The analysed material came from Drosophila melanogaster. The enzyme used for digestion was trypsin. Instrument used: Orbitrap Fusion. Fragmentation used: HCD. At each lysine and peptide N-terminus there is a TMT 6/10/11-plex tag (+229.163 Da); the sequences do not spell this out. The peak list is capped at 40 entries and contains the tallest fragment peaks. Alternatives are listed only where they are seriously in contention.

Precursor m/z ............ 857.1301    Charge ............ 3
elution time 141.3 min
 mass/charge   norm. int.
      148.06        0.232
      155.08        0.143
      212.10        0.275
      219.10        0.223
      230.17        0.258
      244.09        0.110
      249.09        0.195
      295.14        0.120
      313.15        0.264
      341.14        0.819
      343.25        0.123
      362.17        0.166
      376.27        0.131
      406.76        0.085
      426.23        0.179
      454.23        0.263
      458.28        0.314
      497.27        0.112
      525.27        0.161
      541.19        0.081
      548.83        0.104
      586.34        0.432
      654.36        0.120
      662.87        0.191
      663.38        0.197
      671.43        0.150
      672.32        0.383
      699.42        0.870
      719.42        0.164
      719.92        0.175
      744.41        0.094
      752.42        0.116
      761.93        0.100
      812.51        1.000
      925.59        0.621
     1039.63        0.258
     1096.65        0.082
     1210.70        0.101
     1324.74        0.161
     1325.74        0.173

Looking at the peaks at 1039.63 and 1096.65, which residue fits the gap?
It works out to 57.02, which fits glycine (G) (residue mass 57.02).

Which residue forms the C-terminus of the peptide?
Glutamate (E)

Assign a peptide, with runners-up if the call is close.
LDQILLNGNNITM[Oxidation]LVPGGELAE, high

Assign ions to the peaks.
812.51 (b5); 699.42 (b4); 341.14 (internal PGGE); 925.59 (b6); 586.34 (b3); 672.32 (y7); 458.28 (b2); 212.10 (internal PGG); 454.23 (internal PGGEL); 1039.63 (b7); 230.17 (whole tag); 148.06 (y1); 219.10 (y2); 249.09 (internal TM[Oxidation]); 1325.74 (b10+i); 362.17 (internal ITM[Oxidation]); 525.27 (internal PGGELA); 1324.74 (b10); 671.43 (a4); 155.08 (internal PG); 343.25 (b1); 244.09 (internal DQ); 1210.70 (b9); 1096.65 (b8)

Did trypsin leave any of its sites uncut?
No site was missed.

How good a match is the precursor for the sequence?
Referenced to the computed m/z of 857.1297, the error is +0.5 ppm.

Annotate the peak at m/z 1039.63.
At m/z 1039.63 the ion is b7, which denotes the first 7 residues (LDQILLN), charge 1+.